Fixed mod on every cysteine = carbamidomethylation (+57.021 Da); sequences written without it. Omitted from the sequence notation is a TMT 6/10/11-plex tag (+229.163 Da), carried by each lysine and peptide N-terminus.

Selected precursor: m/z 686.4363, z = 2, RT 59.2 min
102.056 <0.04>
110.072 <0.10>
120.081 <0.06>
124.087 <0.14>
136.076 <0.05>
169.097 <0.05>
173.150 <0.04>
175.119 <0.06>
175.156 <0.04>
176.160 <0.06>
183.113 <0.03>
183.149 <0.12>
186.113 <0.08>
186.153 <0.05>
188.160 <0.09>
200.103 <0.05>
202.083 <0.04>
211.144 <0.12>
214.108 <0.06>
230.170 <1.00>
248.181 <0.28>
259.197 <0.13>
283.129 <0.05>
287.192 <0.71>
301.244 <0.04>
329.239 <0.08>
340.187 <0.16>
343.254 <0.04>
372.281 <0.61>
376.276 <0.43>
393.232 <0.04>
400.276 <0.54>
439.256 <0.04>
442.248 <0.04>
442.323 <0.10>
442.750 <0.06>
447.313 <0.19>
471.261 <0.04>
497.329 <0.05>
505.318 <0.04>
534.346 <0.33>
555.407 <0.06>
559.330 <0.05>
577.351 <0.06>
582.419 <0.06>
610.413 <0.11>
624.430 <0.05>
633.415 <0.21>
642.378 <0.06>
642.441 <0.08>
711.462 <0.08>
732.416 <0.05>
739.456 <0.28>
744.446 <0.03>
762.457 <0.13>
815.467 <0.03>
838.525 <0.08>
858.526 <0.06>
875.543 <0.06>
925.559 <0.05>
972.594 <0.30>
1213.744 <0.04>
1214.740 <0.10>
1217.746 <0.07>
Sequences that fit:
1) GLPLEVSAK, 99%
Molecular formula: C57[13C]8H112N12[15N]2O17
Theoretical neutral mass: 1370.8539 Da
Intensity explained: 70%
Source protein: 5-oxoprolinase (Oplah, Q8K010)
Position in protein: 979-987
Precursor neutral mass: 1370.858 Da
Fragment annotation:
- 102.056: E immonium
- 183.149: LP-CO internal
- 211.144: LP internal
- 230.170: cleaved tag
- 259.197: a1
- 287.192: b1
- 340.187: PLE internal
- 372.281: a2
- 376.276: y1
- 400.276: b2
- 439.256: PLEV internal
- 447.313: y2
- 497.329: b3
- 534.346: y3
- 582.419: a4
- 610.413: b4
- 633.415: y4
- 711.462: a5
- 739.456: b5
- 744.446: y5-H2O
- 762.457: y5
- 838.525: b6
- 875.543: y6
- 925.559: b7
- 972.594: y7

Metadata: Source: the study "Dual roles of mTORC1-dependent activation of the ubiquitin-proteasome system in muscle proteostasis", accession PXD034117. The sample was obtained from Mus musculus. The protease used was trypsin. Instrument for these spectra: Q Exactive HF.